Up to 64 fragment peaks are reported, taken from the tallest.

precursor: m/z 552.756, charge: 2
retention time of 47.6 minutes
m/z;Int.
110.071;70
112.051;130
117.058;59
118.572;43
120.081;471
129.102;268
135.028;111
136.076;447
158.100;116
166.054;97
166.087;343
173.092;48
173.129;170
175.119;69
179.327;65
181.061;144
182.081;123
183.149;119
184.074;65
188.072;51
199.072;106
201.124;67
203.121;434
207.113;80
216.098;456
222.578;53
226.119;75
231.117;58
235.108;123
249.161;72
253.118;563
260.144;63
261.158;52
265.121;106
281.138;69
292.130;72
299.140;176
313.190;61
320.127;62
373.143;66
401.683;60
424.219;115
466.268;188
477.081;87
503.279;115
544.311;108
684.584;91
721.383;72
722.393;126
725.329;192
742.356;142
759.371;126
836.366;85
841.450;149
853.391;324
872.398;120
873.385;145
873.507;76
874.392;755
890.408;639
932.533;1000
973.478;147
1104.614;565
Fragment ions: y2+ at 261.158; y3+ at 424.219; y6+ at 759.371; y7+ at 874.392; y8+ at 973.478; b2+ at 231.117; y1-H2O+ at 129.102; a2+ at 203.121; immonium F at 120.081; immonium Y at 136.076
Interpretation: MVDSTFYNK
ID confidence: 0.99
Alternatives: none found
PTMs: none
Share of listed intensity explained: 26%
Bond coverage: 5 of 8
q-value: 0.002

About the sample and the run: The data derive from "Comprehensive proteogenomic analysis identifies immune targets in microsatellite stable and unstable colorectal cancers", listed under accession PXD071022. The material is from Homo sapiens. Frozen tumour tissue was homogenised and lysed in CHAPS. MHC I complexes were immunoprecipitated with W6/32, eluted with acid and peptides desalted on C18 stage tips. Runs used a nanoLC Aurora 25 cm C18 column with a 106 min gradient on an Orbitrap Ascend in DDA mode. Recorded for this sample: material: primary tumor tissue (colon); clinical group: gastrointestinal stromal tumor; extract: HLA class I peptides (W6/32 immunoprecipitation). No protease was used to prepare these peptides. Data acquired on Orbitrap Ascend.